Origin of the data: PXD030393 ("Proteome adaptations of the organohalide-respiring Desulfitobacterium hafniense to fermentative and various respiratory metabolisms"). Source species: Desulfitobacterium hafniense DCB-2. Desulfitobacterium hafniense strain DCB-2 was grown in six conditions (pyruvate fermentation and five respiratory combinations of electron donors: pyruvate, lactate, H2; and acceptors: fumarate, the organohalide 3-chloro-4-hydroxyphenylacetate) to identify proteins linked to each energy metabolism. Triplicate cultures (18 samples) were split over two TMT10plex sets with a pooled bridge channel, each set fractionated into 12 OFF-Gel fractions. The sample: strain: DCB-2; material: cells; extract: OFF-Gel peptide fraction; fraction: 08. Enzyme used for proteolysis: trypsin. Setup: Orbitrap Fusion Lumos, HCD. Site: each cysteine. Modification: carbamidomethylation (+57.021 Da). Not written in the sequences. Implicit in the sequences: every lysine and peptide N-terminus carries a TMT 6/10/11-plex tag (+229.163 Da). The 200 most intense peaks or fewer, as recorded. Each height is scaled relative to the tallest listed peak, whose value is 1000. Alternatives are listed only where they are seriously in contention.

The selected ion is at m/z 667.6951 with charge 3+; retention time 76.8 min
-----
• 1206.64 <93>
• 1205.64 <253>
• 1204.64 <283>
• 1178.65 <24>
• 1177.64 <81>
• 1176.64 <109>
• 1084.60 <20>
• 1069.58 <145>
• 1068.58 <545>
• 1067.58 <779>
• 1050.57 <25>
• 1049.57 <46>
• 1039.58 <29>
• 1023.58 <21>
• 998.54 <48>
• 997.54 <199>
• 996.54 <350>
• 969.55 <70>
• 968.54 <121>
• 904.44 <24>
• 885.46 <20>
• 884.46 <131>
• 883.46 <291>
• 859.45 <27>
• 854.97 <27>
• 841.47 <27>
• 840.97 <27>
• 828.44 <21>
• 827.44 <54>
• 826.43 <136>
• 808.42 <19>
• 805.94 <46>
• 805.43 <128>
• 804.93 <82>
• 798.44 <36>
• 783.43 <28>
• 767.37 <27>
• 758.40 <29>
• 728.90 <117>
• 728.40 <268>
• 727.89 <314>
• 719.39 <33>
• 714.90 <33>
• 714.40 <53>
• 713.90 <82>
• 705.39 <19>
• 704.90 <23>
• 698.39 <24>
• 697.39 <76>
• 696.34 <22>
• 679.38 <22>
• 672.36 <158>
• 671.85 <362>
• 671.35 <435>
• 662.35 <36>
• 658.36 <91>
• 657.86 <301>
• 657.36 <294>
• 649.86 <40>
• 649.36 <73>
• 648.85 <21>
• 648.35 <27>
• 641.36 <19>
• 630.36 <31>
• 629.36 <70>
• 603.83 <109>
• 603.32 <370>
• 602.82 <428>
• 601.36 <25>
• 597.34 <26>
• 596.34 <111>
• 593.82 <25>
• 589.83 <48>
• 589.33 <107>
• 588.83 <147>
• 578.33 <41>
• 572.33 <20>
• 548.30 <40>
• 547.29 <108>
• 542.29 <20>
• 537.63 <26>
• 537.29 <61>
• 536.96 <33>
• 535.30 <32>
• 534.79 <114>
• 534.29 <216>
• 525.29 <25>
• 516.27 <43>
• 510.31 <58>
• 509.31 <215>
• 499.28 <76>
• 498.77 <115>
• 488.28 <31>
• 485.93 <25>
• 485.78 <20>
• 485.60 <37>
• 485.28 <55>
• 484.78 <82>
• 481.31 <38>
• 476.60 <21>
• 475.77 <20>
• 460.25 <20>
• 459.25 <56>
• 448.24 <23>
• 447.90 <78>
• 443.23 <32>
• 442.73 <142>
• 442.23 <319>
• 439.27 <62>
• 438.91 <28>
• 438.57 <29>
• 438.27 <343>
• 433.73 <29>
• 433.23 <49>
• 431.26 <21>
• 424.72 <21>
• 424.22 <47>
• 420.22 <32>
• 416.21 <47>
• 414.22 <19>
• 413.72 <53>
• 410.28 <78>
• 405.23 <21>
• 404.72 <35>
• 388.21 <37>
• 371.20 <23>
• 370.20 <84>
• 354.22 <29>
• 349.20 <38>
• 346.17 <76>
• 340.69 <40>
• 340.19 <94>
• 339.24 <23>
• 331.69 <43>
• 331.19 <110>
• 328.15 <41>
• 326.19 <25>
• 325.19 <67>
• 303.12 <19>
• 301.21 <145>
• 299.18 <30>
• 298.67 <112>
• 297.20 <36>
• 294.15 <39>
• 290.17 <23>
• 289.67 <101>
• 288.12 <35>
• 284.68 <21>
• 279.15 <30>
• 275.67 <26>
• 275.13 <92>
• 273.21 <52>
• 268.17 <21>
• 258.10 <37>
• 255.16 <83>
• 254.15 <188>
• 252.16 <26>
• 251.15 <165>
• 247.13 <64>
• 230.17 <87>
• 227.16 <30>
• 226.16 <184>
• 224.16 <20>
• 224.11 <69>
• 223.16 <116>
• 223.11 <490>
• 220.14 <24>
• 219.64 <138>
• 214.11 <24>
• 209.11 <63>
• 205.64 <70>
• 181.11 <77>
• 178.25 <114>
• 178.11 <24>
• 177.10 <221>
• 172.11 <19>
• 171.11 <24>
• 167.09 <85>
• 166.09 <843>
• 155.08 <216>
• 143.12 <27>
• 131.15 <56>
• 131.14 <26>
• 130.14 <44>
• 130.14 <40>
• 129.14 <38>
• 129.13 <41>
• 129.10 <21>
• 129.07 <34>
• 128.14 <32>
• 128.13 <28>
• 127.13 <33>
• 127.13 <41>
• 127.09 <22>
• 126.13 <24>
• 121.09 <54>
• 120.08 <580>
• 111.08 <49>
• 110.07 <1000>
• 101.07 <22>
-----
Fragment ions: y1 = 166.09, y2 = 223.11, y3 = 294.15, y6 = 547.29, b1 = 301.21, b2 = 438.27, b2++ = 219.64, b3 = 509.31, b4 = 596.34, b4++ = 298.67, b5 = 697.39, b5++ = 349.20, b6 = 826.43, b6++ = 413.72, b7 = 883.46, b7++ = 442.23, b8 = 996.54, b8++ = 498.77, b9 = 1067.58, b9++ = 534.29, b10 = 1204.64, b10++ = 602.82, b11++ = 671.35, b12++ = 727.89, b14++ = 804.93, b4-H2O = 578.33, b4-H2O++ = 289.67, b5-H2O = 679.38, b5-H2O++ = 340.19, b6-H2O = 808.42, b6-H2O++ = 404.72, b7-H2O++ = 433.23, b9-H2O = 1049.57, b9-H2O++ = 525.29, b10-H2O++ = 593.82, b11-H2O++ = 662.35, a1 = 273.21, a2 = 410.28, a3 = 481.31, a6 = 798.44, a8 = 968.54, a9 = 1039.58, a10 = 1176.64, internal AG-CO = 101.07, internal PG-CO = 127.09, internal AG = 129.07, internal GI-CO = 143.12, internal PG = 155.08, internal GI = 171.11, internal HA-CO = 181.11, internal HA = 209.11, internal HL-CO = 223.16, internal HH-CO = 247.13, internal HL = 251.15, internal PGV = 254.15, internal LPG = 268.17, internal HH = 275.13, internal TEG = 288.12, internal PGVA = 325.19, internal AHH = 346.17, internal HHL = 388.21, internal HLPG = 405.23, internal IAHH = 459.25, imm H = 110.07, imm F = 120.08, tag ion = 230.17, reporter ion = 126.13, reporter ion = 127.13, reporter ion = 127.13, reporter ion = 128.13, reporter ion = 128.14, reporter ion = 129.13, reporter ion = 129.14, reporter ion = 130.14, reporter ion = 130.14, reporter ion = 131.14, reporter ion = 131.15, imm H iso1 = 111.08, imm F iso1 = 121.09, y1 iso1 = 167.09, b2++ iso1 = 220.14, y2 iso1 = 224.11, internal HL-CO iso1 = 224.16, internal HL iso1 = 252.16, b4-H2O++ iso1 = 290.17, b4++ iso1 = 299.18, internal PGVA iso1 = 326.19, b5-H2O++ iso1 = 340.69, b6++ iso1 = 414.22, b7-H2O++ iso1 = 433.73, b2 iso1 = 439.27, b7++ iso1 = 442.73, b7++ iso2 = 443.23, internal IAHH iso1 = 460.25, b8++ iso1 = 499.28, b3 iso1 = 510.31, b9++ iso1 = 534.79, b9++ iso2 = 535.30, y6 iso1 = 548.30, b4 iso1 = 597.34, b10++ iso1 = 603.32, b10++ iso2 = 603.83, b11++ iso1 = 671.85, b11++ iso2 = 672.36, b5 iso1 = 698.39, b12++ iso1 = 728.40, b12++ iso2 = 728.90, b14++ iso1 = 805.43, b14++ iso2 = 805.94, b6 iso1 = 827.44, b6 iso2 = 828.44, b7 iso1 = 884.46, b7 iso2 = 885.46, a8 iso1 = 969.55, b8 iso1 = 997.54, b8 iso2 = 998.54, b9-H2O iso1 = 1050.57, b9 iso1 = 1068.58, b9 iso2 = 1069.58, a10 iso1 = 1177.64, a10 iso2 = 1178.65, b10 iso1 = 1205.64, b10 iso2 = 1206.64
What it could be:
- AHASTEGIAHHLPGVAGF	0.99
Formula: C87[13C]4H138N25[15N]O25; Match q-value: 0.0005; Organism: Desulfitobacterium hafniense; Precursor neutral mass: 2000.063 Da; Order not fixed by the main ion series: P13-G14